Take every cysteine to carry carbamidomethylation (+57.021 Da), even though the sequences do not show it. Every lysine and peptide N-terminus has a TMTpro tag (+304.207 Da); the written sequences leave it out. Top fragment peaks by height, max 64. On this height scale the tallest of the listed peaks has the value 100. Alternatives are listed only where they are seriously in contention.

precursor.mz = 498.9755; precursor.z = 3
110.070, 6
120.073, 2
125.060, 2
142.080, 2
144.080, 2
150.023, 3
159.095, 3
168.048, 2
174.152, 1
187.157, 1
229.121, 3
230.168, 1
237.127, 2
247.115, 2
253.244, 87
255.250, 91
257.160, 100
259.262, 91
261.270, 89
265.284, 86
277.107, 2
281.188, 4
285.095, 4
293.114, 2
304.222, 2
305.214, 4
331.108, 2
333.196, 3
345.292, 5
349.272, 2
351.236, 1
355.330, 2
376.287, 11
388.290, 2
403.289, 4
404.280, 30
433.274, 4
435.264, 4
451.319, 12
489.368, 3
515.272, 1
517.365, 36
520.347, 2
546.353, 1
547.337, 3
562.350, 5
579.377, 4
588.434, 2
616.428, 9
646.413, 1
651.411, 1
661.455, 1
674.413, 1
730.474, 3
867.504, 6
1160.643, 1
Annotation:
451.319,y1
579.377,y2
404.280,b1
517.365,b2
616.428,b3
730.474,b4
562.350,y2-NH3
376.287,a1
489.368,a2
588.434,a3
305.214,intact tag
Putative peptide: VLVNDAQK (very high, 99%)
Mods: only the fixed ones
Calculated monoisotopic mass: 1493.9063 Da
Precursor mass error: -1.1 ppm
Bond coverage: 6 of 7
Observed mass: 1493.905 Da

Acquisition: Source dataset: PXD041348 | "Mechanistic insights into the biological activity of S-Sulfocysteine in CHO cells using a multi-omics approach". Sample: Cricetulus griseus. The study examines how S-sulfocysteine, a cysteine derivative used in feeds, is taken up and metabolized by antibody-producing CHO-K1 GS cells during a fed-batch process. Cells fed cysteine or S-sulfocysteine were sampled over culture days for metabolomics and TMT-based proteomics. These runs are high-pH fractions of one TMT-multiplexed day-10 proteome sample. The protein sample was treated with trypsin for digestion. Spectra were acquired on timsTOF Pro.